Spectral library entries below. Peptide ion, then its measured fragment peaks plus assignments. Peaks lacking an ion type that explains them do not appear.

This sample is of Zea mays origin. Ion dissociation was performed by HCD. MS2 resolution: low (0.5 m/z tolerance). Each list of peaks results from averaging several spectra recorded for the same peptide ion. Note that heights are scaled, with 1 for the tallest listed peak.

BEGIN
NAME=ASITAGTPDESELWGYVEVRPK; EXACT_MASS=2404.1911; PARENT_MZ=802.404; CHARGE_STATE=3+
Peak m/z|Relative intensity|Ion
136.01|0.442|Imm-Y
147.12|0.092|y1
226.24|0.101|y2-H2O
244.18|0.167|y2
254.20|0.226|b3-H2O
355.25|0.168|b4-H2O
373.31|0.124|b4
400.34|0.188|y3
499.47|0.284|y4
500.48|0.086|y4 13C
628.47|0.281|y5
629.43|0.133|y5 13C
671.42|0.128|a8
727.57|0.285|y6
728.55|0.097|y6 13C
890.60|0.256|y7
891.56|0.082|y7 13C
902.69|1.000|y15++
930.57|0.081|y8-NH3
947.62|0.854|y8
948.63|0.293|y8 13C
952.95|0.106|y16++
981.73|0.446|y17++
1017.23|0.306|y18++
1067.77|0.302|y19++
1133.70|0.648|y9
1134.66|0.274|y9 13C
1246.73|0.270|y10
1247.69|0.140|y10 13C
1375.85|0.095|y11
1462.93|0.142|y12
1463.87|0.089|y12 13C
1803.99|0.093|y15
END
Confidence: 99%